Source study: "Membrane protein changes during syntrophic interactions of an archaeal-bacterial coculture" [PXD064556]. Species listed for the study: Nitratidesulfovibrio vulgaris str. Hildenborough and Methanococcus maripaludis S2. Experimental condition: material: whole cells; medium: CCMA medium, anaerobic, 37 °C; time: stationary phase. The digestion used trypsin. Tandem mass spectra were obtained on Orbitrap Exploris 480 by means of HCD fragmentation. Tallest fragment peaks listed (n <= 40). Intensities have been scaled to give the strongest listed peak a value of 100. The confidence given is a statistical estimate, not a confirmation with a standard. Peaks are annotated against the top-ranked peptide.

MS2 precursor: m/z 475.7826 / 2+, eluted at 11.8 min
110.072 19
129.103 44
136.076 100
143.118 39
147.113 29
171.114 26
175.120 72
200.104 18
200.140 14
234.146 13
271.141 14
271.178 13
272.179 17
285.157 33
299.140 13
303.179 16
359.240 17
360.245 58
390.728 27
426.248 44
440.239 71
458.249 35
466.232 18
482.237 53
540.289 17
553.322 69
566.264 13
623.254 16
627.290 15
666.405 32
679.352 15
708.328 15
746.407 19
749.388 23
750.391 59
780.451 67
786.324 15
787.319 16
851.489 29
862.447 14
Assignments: 175.120 y1 +R, 303.179 y2 +Q, 440.239 y3 +H, 553.322 y4 +L, 666.405 y5 +L, 780.451 y6 +N, 390.728 y6^2+, 851.489 y7 +A, 426.248 y7^2+, 171.114 b2 +VA, 285.157 b3 +N, 143.118 a2, 110.072 imm. H
Interpretation: VANLLHQR
Certainty: very strong, 99%
Mods: none
Chemical formula: C41H71N15O11
Calculated mass: 949.5457 Da
Error: +5.1 ppm
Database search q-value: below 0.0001
Protein's organism: Nitratidesulfovibrio vulgaris
Precursor neutral mass: 949.551 Da
Residues the ladder does not order: none